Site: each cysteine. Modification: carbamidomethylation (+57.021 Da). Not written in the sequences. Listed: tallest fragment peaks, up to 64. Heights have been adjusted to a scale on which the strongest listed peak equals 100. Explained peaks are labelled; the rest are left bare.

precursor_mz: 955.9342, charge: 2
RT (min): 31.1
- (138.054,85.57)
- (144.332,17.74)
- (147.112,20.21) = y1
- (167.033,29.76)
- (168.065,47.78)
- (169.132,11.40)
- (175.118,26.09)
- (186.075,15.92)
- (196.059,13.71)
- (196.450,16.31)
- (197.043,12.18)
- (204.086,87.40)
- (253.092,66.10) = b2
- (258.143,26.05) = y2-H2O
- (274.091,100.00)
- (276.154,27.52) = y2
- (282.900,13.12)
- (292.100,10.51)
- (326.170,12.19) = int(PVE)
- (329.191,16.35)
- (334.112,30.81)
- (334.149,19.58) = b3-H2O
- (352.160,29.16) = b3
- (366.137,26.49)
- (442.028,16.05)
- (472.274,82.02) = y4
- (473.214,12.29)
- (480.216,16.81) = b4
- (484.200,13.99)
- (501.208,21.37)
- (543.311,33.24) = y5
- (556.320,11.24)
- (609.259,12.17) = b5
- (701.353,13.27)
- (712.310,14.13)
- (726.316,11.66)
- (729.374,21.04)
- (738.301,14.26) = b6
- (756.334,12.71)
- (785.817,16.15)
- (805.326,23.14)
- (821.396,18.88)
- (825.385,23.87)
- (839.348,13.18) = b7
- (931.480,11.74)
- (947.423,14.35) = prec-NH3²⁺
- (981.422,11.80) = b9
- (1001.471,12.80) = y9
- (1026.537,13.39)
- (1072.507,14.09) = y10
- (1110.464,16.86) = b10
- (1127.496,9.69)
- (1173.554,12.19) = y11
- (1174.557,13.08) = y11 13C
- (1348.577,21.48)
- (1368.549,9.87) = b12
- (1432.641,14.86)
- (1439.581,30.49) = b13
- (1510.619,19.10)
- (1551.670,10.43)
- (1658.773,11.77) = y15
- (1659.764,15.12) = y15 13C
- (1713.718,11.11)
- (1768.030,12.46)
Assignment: HDVQEETAAEEEAPVEK
Posterior probability: 99%
Other possibilities: nothing close
Modified residues: none
Chemical formula: C79H123N21O34
Bonds covered: 13 of 16
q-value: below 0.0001
From protein: Trichohyalin-like (LOC115580185, A0A671TIU8)
Species: Sparus aurata
Measured neutral mass: 1909.854 Da

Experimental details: The sample under study is from Sparus aurata. Recorded for this sample: material: skin mucus; treatment: hypoxia. The digesting enzyme was trypsin. Mass spectrometer: Q Exactive.